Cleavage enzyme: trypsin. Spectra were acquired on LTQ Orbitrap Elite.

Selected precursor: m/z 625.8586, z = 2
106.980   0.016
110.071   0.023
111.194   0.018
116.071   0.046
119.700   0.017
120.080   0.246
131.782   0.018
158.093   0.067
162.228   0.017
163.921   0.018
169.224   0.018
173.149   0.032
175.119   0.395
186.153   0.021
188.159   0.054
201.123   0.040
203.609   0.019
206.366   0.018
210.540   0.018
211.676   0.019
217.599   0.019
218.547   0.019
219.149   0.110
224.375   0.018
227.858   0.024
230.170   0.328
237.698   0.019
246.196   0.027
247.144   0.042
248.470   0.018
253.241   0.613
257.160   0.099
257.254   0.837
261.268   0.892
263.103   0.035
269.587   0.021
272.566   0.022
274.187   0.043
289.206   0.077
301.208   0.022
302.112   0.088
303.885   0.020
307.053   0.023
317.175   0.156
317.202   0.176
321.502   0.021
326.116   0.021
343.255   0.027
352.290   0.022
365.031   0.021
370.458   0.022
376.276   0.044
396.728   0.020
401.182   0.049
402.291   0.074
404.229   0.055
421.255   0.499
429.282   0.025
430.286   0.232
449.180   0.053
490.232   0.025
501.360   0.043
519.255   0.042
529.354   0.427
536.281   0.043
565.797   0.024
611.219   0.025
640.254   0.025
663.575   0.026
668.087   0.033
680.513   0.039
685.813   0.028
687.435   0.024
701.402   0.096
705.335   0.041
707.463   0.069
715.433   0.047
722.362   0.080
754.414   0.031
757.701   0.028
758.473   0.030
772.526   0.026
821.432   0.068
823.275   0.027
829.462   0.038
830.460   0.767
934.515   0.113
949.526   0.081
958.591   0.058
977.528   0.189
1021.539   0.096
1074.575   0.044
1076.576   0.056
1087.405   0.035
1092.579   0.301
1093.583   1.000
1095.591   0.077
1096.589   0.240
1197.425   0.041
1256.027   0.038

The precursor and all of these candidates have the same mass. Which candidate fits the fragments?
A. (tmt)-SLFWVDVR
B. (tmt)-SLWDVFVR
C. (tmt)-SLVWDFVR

Choice C, (tmt)-SLVWDFVR. Compare the matched b and y ions: 7 for A, 9 for B and 13 for C.

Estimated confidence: 0.99
Assignments:
- 830.460: b5
- 421.255: y3
- 529.354: b3
- 175.119: y1
- 230.170: cleaved tag
- 120.080: imm(F)
- 430.286: b2
- 977.528: b6
- 317.202: b1
- 934.515: y7
- 257.160: y2-NH3
- 722.362: y5
- 289.206: a1
- 402.291: a2
- 821.432: y6
- 158.093: y1-NH3
- 404.229: y3-NH3
- 449.180: int. WDF
- 401.182: int. VWD
- 715.433: b4
- 274.187: y2
- 501.360: a3
- 536.281: y4
- 519.255: y4-NH3
- 705.335: y5-NH3
- 687.435: a4